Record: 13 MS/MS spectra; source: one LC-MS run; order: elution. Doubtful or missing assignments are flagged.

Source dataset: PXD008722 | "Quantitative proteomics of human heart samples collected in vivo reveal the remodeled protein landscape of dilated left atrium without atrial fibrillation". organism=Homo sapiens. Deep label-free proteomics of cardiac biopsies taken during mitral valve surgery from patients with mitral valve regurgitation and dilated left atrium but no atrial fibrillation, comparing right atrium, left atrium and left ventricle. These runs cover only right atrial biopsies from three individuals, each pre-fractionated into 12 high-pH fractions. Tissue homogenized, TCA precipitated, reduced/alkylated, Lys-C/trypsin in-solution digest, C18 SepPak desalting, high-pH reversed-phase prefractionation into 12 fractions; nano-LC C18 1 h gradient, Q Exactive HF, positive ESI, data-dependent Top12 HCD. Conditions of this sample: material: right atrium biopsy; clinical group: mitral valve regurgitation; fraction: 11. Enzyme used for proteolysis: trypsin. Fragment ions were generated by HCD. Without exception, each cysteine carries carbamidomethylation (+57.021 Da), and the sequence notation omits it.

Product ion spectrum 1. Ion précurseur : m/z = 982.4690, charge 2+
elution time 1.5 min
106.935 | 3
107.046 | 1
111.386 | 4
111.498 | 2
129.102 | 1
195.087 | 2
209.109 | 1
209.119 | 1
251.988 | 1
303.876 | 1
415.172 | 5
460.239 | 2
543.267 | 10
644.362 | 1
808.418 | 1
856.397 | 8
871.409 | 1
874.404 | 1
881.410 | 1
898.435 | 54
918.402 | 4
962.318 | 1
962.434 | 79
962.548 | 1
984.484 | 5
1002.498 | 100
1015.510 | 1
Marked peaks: nothing assigned
Sequence: unassigned

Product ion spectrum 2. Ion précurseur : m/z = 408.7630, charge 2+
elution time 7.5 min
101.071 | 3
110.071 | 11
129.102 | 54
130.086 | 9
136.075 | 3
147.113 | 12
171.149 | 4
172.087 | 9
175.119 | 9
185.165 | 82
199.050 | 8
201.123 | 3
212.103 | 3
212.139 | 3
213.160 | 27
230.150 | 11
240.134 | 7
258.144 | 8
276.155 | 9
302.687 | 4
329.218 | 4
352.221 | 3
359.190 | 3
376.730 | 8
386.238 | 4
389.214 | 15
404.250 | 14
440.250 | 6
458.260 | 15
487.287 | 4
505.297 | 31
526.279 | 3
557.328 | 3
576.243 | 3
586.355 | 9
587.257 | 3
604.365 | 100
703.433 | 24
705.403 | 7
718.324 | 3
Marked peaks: y1-18 at 129.102; y1-17 at 130.086; y1 at 147.113; a2 at 185.165; int(VT) at 201.123; int(TK-18) at 212.139; b2 at 213.160; int(TK) at 230.150; y2-18 at 258.144; y2 at 276.155; y5^2 at 302.687; int(VTK) at 329.218; y6^2 at 352.221; int(TKE) at 359.190; y3-18 at 386.238; y3 at 404.250; int(VTKE) at 458.260; y4-18 at 487.287; y4 at 505.297; y5-18 at 586.355; y5 at 604.365; y6 at 703.433
Sequence: LVVTKEK (firm)
Bonds covered: 6 of 6

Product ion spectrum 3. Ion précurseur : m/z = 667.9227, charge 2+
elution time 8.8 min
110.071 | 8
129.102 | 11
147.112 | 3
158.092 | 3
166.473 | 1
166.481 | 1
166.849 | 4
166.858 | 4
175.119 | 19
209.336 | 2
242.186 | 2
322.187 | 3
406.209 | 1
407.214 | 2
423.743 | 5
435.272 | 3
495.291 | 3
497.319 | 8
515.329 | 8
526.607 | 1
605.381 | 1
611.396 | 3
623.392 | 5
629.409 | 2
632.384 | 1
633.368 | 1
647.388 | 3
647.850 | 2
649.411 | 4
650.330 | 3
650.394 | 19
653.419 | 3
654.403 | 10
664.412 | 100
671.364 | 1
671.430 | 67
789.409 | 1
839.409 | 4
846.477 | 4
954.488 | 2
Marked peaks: nothing assigned
Sequence: no confident match

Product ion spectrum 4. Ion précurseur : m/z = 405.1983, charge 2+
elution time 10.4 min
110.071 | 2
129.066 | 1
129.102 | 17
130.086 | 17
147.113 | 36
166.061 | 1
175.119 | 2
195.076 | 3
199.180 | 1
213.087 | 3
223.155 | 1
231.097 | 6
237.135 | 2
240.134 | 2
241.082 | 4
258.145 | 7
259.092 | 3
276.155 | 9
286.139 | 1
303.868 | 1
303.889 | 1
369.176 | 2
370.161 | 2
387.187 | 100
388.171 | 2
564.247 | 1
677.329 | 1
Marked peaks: nothing assigned
Sequence: no peptide assigned

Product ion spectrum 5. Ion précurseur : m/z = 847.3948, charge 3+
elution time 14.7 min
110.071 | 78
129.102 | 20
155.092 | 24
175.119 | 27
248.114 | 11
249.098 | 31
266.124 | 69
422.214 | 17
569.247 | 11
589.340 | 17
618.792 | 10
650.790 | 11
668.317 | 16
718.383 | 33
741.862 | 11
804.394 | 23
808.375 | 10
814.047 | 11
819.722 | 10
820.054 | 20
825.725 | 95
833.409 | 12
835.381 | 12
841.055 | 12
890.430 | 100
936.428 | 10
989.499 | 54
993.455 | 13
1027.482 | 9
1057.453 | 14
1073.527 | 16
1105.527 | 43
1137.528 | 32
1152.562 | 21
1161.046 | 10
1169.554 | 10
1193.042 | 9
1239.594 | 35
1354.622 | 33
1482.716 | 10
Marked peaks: nothing assigned
Sequence: unknown

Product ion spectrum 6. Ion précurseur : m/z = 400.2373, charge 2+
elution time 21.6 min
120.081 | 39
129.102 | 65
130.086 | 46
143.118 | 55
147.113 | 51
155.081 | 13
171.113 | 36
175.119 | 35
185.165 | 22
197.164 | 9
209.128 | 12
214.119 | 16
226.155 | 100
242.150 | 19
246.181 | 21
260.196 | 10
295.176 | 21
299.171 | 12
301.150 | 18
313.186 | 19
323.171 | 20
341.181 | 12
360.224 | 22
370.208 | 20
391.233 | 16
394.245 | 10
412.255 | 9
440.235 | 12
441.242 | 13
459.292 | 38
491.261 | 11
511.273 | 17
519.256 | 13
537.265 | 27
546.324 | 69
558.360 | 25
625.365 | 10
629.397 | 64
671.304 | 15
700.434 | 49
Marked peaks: nothing assigned
Sequence: not identified
Several fragments fit a peptide of similar m/z: VAAGLQIK (2+, m/z 400.26): y1 at 147.113; b2 at 171.113; b3 at 242.150; y2 at 260.196; b4 at 299.171; b5 at 412.255; y5 at 558.360; y6 at 629.397; y7 at 700.434

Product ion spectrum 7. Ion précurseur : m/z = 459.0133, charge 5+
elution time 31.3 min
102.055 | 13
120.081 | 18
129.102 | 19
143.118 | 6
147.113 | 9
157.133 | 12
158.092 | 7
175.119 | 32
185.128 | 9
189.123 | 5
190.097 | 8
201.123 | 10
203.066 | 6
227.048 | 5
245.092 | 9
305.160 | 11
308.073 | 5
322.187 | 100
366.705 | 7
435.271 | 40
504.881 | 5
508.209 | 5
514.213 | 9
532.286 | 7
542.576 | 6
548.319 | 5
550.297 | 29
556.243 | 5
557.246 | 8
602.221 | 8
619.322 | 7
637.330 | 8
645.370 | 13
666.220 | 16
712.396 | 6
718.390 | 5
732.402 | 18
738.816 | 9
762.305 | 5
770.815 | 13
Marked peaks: nothing assigned
Sequence: unknown

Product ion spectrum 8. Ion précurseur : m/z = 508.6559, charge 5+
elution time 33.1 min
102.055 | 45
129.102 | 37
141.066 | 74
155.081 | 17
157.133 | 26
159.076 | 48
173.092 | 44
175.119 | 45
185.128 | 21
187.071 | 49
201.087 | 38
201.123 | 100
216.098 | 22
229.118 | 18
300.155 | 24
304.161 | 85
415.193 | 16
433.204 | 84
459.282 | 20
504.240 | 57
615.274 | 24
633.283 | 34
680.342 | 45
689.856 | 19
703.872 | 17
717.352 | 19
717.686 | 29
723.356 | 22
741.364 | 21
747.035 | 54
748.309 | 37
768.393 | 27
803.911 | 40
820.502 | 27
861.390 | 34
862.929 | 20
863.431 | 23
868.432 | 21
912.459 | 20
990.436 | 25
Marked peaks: nothing assigned
Sequence: no reliable match

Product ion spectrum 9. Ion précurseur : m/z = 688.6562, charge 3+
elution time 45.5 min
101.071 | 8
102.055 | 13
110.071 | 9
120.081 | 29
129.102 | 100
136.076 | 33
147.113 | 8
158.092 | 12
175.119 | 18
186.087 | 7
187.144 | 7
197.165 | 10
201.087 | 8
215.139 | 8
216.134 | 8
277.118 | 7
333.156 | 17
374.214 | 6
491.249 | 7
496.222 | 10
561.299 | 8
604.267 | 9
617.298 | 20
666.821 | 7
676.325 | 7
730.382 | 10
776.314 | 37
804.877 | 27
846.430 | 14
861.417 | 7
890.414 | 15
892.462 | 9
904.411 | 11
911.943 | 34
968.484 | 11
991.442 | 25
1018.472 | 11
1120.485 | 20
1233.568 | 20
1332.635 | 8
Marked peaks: nothing assigned
Sequence: unidentified

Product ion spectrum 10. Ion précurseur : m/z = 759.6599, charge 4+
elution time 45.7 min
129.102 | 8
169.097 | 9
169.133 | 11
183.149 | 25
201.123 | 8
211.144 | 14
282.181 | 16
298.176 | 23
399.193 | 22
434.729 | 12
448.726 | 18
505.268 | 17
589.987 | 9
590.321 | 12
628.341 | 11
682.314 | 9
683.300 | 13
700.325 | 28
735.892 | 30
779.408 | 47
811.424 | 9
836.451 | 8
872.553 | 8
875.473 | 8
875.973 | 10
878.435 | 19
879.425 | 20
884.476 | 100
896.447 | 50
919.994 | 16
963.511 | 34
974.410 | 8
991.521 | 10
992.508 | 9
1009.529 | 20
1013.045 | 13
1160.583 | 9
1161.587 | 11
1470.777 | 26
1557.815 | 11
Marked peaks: nothing assigned
Sequence: unassigned

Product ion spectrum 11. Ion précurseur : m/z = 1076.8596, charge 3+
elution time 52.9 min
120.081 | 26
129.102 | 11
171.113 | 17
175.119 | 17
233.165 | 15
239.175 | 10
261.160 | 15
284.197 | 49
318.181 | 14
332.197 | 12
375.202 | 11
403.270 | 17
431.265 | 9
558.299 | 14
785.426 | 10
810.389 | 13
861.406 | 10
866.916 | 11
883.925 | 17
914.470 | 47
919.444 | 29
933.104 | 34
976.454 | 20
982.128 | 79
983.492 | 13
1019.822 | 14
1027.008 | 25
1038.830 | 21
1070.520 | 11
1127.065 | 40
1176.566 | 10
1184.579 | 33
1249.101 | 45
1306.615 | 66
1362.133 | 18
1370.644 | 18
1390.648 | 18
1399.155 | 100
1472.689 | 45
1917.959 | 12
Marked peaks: nothing assigned
Sequence: no confident match

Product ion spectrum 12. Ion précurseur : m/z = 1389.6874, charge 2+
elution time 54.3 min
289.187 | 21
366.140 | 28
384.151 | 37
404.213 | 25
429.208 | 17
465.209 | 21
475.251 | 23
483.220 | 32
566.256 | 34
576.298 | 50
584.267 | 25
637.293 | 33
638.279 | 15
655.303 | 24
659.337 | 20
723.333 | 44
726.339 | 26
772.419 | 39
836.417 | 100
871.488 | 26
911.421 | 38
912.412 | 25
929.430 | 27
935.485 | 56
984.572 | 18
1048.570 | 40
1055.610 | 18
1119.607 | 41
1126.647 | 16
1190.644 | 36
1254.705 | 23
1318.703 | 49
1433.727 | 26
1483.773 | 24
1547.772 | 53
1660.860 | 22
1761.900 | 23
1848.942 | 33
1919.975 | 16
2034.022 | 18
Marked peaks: nothing assigned
Sequence: no peptide assigned

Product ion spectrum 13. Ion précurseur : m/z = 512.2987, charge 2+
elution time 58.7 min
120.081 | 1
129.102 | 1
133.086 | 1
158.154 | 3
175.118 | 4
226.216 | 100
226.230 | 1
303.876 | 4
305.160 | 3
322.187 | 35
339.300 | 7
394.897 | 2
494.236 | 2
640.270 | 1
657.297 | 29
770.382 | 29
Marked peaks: nothing assigned
Sequence: unknown